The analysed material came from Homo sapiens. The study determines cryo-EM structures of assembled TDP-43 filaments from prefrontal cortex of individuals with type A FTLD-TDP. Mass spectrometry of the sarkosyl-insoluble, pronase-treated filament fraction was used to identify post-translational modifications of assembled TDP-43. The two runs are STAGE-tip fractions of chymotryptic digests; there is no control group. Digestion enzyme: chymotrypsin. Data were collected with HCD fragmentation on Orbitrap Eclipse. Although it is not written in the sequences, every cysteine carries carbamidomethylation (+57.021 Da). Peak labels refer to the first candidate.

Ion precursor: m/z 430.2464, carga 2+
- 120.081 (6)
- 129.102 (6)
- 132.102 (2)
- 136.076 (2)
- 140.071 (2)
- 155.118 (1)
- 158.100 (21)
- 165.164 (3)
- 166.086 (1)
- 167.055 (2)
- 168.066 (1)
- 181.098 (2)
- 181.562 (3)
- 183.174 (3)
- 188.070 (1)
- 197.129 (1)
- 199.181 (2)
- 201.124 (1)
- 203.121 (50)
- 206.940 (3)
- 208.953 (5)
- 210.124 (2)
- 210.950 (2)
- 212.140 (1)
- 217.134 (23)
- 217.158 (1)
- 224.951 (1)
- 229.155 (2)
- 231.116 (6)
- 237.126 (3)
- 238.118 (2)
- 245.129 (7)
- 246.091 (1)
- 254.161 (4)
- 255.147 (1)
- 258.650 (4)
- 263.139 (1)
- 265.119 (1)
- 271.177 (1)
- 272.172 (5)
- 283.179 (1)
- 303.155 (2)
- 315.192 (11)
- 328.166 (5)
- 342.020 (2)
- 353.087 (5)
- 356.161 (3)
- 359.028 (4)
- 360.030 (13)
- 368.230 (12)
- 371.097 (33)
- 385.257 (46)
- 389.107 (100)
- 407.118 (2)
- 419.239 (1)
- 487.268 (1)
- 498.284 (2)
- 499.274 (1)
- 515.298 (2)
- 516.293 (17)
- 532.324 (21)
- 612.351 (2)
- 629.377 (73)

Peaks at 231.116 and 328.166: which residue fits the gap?
A gap of 97.050 fits proline (P), residue mass 97.053.

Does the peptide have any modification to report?
No, none to report.

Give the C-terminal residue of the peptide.
It is leucine or isoleucine (L/I).

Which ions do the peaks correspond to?
| m/z | ion |
|---|---|
| 132.102 | y1 +L |
| 385.257 | y3 +PR |
| 532.324 | y4 +F |
| 629.377 | y5 +P |
| 315.192 | y5²⁺ |
| 231.116 | b2 +MV |
| 328.166 | b3 +P |
| 271.177 | y2-NH3 |
| 368.230 | y3-NH3 |
| 515.298 | y4-NH3 |
| 612.351 | y5-NH3 |
| 203.121 | a2 |
| 197.129 | VP internal |
| 217.134 | PF-CO internal |
| 245.129 | PF internal |
| 254.161 | PR internal |
| 498.284 | PFPR internal |
| 120.081 | Imm-F |

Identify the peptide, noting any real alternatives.
MVPFPRL (prob. 95%)